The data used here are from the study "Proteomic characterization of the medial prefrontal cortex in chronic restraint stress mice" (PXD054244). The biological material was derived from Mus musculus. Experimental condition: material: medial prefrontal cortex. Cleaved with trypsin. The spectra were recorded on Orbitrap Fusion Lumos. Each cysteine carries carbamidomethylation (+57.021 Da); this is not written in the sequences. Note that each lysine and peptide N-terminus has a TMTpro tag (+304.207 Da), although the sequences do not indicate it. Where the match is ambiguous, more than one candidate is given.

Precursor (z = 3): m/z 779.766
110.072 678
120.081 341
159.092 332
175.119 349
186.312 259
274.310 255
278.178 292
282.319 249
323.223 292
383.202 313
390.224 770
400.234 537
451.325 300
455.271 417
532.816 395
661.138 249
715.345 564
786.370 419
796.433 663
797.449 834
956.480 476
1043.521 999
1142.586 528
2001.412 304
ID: GPPPSGIATLVSGIAGEEPQR
Reliability: strong, 90%
PTMs: only the fixed ones
Molecular formula: C96[13C]7H170N26[15N]2O33
Monoisotopic mass: 2336.2661 Da
Bonds covered: 8 of 20
Protein: Dynactin subunit 1 (Dctn1, O08788)
Protein positions: 1050-1070
Organism: Mus musculus
Assignments: y10+ at 1043.521; b6+ at 797.449; y6+ at 715.345; y3+ at 400.234; y11+ at 1142.586; y9+ at 956.480; y7+ at 786.370; y1+ at 175.119; y3-NH3+ at 383.202